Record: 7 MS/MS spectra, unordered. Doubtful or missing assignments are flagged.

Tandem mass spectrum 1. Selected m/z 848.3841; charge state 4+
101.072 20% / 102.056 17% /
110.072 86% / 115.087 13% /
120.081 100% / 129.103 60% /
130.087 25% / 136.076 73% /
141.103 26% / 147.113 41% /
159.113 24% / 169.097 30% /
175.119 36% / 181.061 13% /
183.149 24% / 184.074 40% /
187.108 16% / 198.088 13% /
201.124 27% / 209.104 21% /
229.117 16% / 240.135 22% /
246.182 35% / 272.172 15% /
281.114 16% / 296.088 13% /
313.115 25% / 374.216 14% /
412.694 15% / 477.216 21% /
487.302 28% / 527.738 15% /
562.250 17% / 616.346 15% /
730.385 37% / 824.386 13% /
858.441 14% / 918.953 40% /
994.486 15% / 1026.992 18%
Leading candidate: S[Phospho]QDAFRHETSVTDSPRPSFSGYQNELQAR
Chance of being right: 0.90
Formula: C140H213N44O53P
Cleavages seen: 8 of 28
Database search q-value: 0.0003
Protein: Cell wall proline rich protein (NCU02637, Q7SDA9)
Residues the ladder does not order: S1-V11, T12-D13, S14-Y22, Q27-A28
Annotated peaks:
101.072 20% "imm(Q)" / 102.056 17% "imm(E)" /
110.072 86% "imm(H)" / 115.087 13% "?" /
120.081 100% "imm(F)" / 129.103 60% "?" /
130.087 25% "?" / 136.076 73% "imm(Y)" /
141.103 26% "?" / 147.113 41% "?" /
159.113 24% "internal-SV-CO" / 169.097 30% "internal-SV-H2O" /
175.119 36% "y(1)" / 181.061 13% "?" /
183.149 24% "?" / 184.074 40% "?" /
187.108 16% "internal-SV" / 198.088 13% "b(2)-H3PO4" /
201.124 27% "internal-VT" / 209.104 21% "?" /
229.117 16% "?" / 240.135 22% "?" /
246.182 35% "?" / 272.172 15% "?" /
281.114 16% "?" / 296.088 13% "?" /
313.115 25% "b(3)-H3PO4" / 374.216 14% "y(3)" /
412.694 15% "b(7)-H3PO4++" / 477.216 21% "b(8)-H3PO4++" /
487.302 28% "y(4)" / 527.738 15% "b(9)-H3PO4++" /
562.250 17% "?" / 616.346 15% "y(5)" /
730.385 37% "y(6)" / 824.386 13% "b(7)-H3PO4" /
858.441 14% "y(7)" / 918.953 40% "y(16)++" /
994.486 15% "?" / 1026.992 18% "y(18)++"

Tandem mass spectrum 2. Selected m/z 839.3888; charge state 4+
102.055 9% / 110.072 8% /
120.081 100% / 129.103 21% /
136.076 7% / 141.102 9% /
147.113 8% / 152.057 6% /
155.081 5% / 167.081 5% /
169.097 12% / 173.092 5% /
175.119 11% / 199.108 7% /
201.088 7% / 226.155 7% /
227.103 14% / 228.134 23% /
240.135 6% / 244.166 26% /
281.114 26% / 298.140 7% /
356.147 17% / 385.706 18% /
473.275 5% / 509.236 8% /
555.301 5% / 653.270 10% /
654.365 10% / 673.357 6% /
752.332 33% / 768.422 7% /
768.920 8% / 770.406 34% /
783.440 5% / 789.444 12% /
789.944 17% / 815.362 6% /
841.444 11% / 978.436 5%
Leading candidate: RSS[Phospho]LEVPEEAGSAISHPADGNSNGAAPAEAGTPK
Chance of being right: 0.50
Alternatives: RS[Phospho]SLEVPEEAGSAISHPADGNSNGAAPAEAGTPK 0.40
Protein: Rho-GTPase-activating protein 8 (NCU09537, Q7S2C4)
Annotated peaks, assuming the first:
102.055 9% "imm(E)" / 110.072 8% "imm(H)" /
120.081 100% "?" / 129.103 21% "y(1)-H2O" /
136.076 7% "?" / 141.102 9% "?" /
147.113 8% "y(1)" / 152.057 6% "?" /
155.081 5% "?" / 167.081 5% "?" /
169.097 12% "?" / 173.092 5% "?" /
175.119 11% "?" / 199.108 7% "?" /
201.088 7% "?" / 226.155 7% "y(2)-H2O" /
227.103 14% "?" / 228.134 23% "y(5)-H2O++" /
240.135 6% "internal-AAP" / 244.166 26% "y(2)" /
281.114 26% "?" / 298.140 7% "internal-PAE" /
356.147 17% "internal-PEE" / 385.706 18% "y(8)++" /
473.275 5% "y(5)" / 509.236 8% "?" /
555.301 5% "?" / 653.270 10% "b(5)" /
654.365 10% "b(6)-H3PO4" / 673.357 6% "y(7)" /
752.332 33% "b(6)" / 768.422 7% "?" /
768.920 8% "?" / 770.406 34% "y(8)" /
783.440 5% "?" / 789.444 12% "?" /
789.944 17% "?" / 815.362 6% "?" /
841.444 11% "y(9)" / 978.436 5% "b(8)"

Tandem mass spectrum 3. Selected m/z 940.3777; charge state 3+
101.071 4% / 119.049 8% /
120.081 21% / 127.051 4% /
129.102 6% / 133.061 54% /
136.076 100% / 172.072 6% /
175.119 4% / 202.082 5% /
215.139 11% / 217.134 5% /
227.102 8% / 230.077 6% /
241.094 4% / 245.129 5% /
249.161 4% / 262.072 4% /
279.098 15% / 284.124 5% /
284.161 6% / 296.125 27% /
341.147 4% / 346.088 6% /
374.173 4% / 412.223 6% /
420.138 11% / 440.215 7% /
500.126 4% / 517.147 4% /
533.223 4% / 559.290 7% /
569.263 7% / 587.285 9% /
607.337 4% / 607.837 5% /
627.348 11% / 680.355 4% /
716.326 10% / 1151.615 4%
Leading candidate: FPEGGVESSGNGGAGNSFGDAGNDDDLYN
Chance of being right: 0.60
Annotated peaks:
101.071 4% "?" / 119.049 8% "?" /
120.081 21% "imm(F)" / 127.051 4% "?" /
129.102 6% "?" / 133.061 54% "y(1)" /
136.076 100% "imm(Y)" / 172.072 6% "internal-GN" /
175.119 4% "?" / 202.082 5% "internal-NS" /
215.139 11% "?" / 217.134 5% "a(2)" /
227.102 8% "internal-PE" / 230.077 6% "internal-ND" /
241.094 4% "?" / 245.129 5% "b(2)" /
249.161 4% "?" / 262.072 4% "?" /
279.098 15% "y(2)-NH3" / 284.124 5% "internal-PEG" /
284.161 6% "?" / 296.125 27% "y(2)" /
341.147 4% "internal-PEGG" / 346.088 6% "internal-DDD" /
374.173 4% "b(3)" / 412.223 6% "?" /
420.138 11% "?" / 440.215 7% "internal-PEGGV" /
500.126 4% "?" / 517.147 4% "?" /
533.223 4% "?" / 559.290 7% "a(6)" /
569.263 7% "?" / 587.285 9% "b(6)" /
607.337 4% "?" / 607.837 5% "?" /
627.348 11% "?" / 680.355 4% "?" /
716.326 10% "b(7)" / 1151.615 4% "?"

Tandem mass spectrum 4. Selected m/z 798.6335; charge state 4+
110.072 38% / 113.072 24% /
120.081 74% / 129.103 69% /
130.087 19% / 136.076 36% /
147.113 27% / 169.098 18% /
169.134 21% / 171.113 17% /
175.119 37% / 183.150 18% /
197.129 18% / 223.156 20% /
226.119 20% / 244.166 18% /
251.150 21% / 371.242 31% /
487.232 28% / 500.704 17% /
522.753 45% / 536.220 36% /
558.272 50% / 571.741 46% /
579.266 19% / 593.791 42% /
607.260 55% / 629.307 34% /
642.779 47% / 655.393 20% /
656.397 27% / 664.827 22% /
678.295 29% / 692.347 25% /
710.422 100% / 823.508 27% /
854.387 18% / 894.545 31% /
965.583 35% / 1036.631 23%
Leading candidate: GMTY[Phospho]TIDALLGQNSPTPSISGTTLLDESTK
Chance of being right: 0.10
Alternatives: GMTYTIDALLGQNS[Phospho]PTPSISGTTLLDESTK 0.10; GMTYTIDALLGQNSPTPSISGTT[Phospho]LLDESTK 0.05; GMTYTIDALLGQNSPT[Phospho]PSISGTTLLDESTK 0.05
Annotated peaks, assuming the first:
110.072 38% "?" / 113.072 24% "?" /
120.081 74% "?" / 129.103 69% "y(1)-H2O" /
130.087 19% "y(1)-NH3" / 136.076 36% "imm(Y)" /
147.113 27% "y(1)" / 169.098 18% "?" /
169.134 21% "?" / 171.113 17% "?" /
175.119 37% "?" / 183.150 18% "?" /
197.129 18% "?" / 223.156 20% "?" /
226.119 20% "?" / 244.166 18% "?" /
251.150 21% "?" / 371.242 31% "?" /
487.232 28% "?" / 500.704 17% "?" /
522.753 45% "?" / 536.220 36% "?" /
558.272 50% "?" / 571.741 46% "?" /
579.266 19% "y(5)" / 593.791 42% "?" /
607.260 55% "?" / 629.307 34% "?" /
642.779 47% "?" / 655.393 20% "?" /
656.397 27% "?" / 664.827 22% "?" /
678.295 29% "?" / 692.347 25% "y(6)" /
710.422 100% "?" / 823.508 27% "?" /
854.387 18% "?" / 894.545 31% "?" /
965.583 35% "?" / 1036.631 23% "?"

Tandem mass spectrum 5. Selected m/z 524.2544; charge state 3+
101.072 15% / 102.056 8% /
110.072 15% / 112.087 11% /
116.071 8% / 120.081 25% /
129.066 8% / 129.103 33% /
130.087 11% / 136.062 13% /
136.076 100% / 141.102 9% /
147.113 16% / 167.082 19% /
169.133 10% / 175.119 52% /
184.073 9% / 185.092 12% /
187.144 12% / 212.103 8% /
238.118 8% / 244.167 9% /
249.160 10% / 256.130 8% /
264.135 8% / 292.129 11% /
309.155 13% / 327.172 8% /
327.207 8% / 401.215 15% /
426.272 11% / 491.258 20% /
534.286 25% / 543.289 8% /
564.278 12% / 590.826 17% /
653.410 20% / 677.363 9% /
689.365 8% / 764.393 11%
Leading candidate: TLTNPS[Phospho]ISSVSTQR
Chance of being right: 0.40
Alternatives: TLT[Phospho]NPSISSVSTQR 0.30; T[Phospho]LTNPSISSVSTQR 0.15
Protein: Glycosyl hydrolase (NCU02233, Q7S4G1)
Annotated peaks, assuming the first:
101.072 15% "imm(Q)" / 102.056 8% "?" /
110.072 15% "?" / 112.087 11% "imm(R-NH3)" /
116.071 8% "?" / 120.081 25% "?" /
129.066 8% "?" / 129.103 33% "?" /
130.087 11% "?" / 136.062 13% "?" /
136.076 100% "?" / 141.102 9% "?" /
147.113 16% "?" / 167.082 19% "?" /
169.133 10% "?" / 175.119 52% "y(1)" /
184.073 9% "?" / 185.092 12% "?" /
187.144 12% "a(2)" / 212.103 8% "?" /
238.118 8% "?" / 244.167 9% "?" /
249.160 10% "?" / 256.130 8% "?" /
264.135 8% "?" / 292.129 11% "?" /
309.155 13% "?" / 327.172 8% "?" /
327.207 8% "?" / 401.215 15% "?" /
426.272 11% "?" / 491.258 20% "y(4)" /
534.286 25% "?" / 543.289 8% "?" /
564.278 12% "?" / 590.826 17% "?" /
653.410 20% "?" / 677.363 9% "y(6)" /
689.365 8% "?" / 764.393 11% "y(7)"

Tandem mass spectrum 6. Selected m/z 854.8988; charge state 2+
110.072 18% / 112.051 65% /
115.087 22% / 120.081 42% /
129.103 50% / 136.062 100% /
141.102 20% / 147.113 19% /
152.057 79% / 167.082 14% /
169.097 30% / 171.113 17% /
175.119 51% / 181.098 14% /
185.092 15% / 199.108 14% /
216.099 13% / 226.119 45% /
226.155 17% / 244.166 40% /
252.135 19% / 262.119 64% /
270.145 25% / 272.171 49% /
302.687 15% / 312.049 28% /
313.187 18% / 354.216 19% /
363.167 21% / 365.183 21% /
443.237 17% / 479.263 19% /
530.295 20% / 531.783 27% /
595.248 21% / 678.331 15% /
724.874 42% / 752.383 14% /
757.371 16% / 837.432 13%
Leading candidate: FNTPAPQKTEPSS[Phospho]PK
Chance of being right: 0.85
Formula: C72H114N19O27P
Cleavages seen: 5 of 14
Protein: non-specific serine/threonine protein kinase (stk-57, V5IM78)
Residues the ladder does not order: F1-N2, P4-E10, P11-S13
Annotated peaks:
110.072 18% "?" / 112.051 65% "?" /
115.087 22% "?" / 120.081 42% "imm(F)" /
129.103 50% "y(1)-H2O" / 136.062 100% "?" /
141.102 20% "?" / 147.113 19% "y(1)" /
152.057 79% "?" / 167.082 14% "?" /
169.097 30% "?" / 171.113 17% "?" /
175.119 51% "?" / 181.098 14% "?" /
185.092 15% "?" / 199.108 14% "?" /
216.099 13% "?" / 226.119 45% "?" /
226.155 17% "y(2)-H2O" / 244.166 40% "y(2)" /
252.135 19% "?" / 262.119 64% "b(2)" /
270.145 25% "?" / 272.171 49% "?" /
302.687 15% "?" / 312.049 28% "?" /
313.187 18% "y(3)-H3PO4" / 354.216 19% "?" /
363.167 21% "b(3)" / 365.183 21% "?" /
443.237 17% "?" / 479.263 19% "?" /
530.295 20% "?" / 531.783 27% "?" /
595.248 21% "y(5)" / 678.331 15% "?" /
724.874 42% "?" / 752.383 14% "?" /
757.371 16% "?" / 837.432 13% "?"

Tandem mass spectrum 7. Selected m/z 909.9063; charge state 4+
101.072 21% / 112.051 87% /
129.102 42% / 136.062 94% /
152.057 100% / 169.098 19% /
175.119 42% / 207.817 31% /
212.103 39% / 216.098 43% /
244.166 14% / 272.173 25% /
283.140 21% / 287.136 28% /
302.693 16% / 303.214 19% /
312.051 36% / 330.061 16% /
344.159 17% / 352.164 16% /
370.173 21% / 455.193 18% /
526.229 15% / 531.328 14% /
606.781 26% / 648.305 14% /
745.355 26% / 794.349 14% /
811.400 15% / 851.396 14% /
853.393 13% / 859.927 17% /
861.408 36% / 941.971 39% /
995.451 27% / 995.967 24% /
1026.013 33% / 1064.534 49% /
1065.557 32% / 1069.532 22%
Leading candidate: SQAAAAS[Phospho]GASS[Phospho]PAPNASPAPASSAYNKPYTGDVEKR
Chance of being right: 0.35
Alternatives: SQAAAASGAS[Phospho]S[Phospho]PAPNASPAPASSAYNKPYTGDVEKR 0.25; SQAAAASGASS[Phospho]PAPNAS[Phospho]PAPASSAYNKPYTGDVEKR 0.10; SQAAAAS[Phospho]GAS[Phospho]SPAPNASPAPASSAYNKPYTGDVEKR 0.10
Annotated peaks, assuming the first:
101.072 21% "imm(Q)" / 112.051 87% "?" /
129.102 42% "?" / 136.062 94% "?" /
152.057 100% "?" / 169.098 19% "?" /
175.119 42% "y(1)" / 207.817 31% "?" /
212.103 39% "?" / 216.098 43% "b(2)" /
244.166 14% "?" / 272.173 25% "?" /
283.140 21% "internal-APN" / 287.136 28% "b(3)" /
302.693 16% "?" / 303.214 19% "y(2)" /
312.051 36% "?" / 330.061 16% "?" /
344.159 17% "?" / 352.164 16% "?" /
370.173 21% "internal-PNAS" / 455.193 18% "?" /
526.229 15% "?" / 531.328 14% "y(4)" /
606.781 26% "?" / 648.305 14% "?" /
745.355 26% "?" / 794.349 14% "?" /
811.400 15% "?" / 851.396 14% "?" /
853.393 13% "?" / 859.927 17% "?" /
861.408 36% "?" / 941.971 39% "y(17)++" /
995.451 27% "?" / 995.967 24% "?" /
1026.013 33% "y(19)++" / 1064.534 49% "y(9)" /
1065.557 32% "?" / 1069.532 22% "y(20)++"

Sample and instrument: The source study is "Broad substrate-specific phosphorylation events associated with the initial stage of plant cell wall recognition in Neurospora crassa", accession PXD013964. The sample is from Neurospora crassa. Peptides were generated by digestion with trypsin. These spectra were measured on Q Exactive.